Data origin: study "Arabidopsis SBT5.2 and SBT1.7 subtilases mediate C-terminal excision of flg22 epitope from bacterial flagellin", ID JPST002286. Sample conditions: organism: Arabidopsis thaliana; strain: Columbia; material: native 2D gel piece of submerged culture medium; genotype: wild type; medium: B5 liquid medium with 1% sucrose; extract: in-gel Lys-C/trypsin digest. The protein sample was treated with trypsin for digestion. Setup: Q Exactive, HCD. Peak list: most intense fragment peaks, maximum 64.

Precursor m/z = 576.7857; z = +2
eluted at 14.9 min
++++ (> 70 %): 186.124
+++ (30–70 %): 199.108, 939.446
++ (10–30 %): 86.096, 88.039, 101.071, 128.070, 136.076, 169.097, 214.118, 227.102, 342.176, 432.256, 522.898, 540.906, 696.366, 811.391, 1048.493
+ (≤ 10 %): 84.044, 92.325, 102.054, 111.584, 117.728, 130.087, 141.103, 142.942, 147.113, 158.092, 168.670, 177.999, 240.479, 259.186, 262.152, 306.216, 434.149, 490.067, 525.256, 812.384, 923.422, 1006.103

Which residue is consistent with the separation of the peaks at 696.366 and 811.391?
Observed difference: 115.025. Matching residue: aspartate (D). Residue mass: 115.027.

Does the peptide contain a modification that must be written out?
No, none to report.

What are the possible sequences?
1. NVQDTYGISR (confidence 85%)
2. NVQDTYGLSR (confidence 15%)
The sequence fits with Ile and with Leu.

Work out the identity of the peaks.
{"186.124": "a2", "939.446": "y8", "811.391": "y7", "696.366": "y6", "432.256": "y4", "136.076": "immonium Y", "101.071": "immonium Q", "214.118": "b2", "86.096": "immonium L/I", "88.039": "immonium D", "342.176": "b3", "262.152": "y2", "84.044": "immonium Q-NH3", "158.092": "y1-NH3"}